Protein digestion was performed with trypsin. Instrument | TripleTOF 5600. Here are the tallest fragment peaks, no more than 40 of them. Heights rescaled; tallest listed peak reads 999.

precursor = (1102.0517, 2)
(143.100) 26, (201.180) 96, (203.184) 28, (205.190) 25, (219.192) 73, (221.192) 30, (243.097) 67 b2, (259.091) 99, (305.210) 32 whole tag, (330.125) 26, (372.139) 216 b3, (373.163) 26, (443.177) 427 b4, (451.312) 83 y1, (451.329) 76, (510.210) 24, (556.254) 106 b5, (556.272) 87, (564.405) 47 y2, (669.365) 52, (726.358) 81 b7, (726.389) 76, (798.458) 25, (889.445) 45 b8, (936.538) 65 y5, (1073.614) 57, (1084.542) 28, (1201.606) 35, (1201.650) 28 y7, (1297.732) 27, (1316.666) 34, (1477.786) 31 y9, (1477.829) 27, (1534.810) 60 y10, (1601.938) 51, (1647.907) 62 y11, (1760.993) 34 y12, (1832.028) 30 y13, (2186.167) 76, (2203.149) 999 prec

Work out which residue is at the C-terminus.
K, lysine.

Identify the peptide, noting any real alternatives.
(+42.01)-AEEAILGYLQHNEEIK(+304.21) (99%)

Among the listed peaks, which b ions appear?
b2, b3, b4, b5, b7 and b8.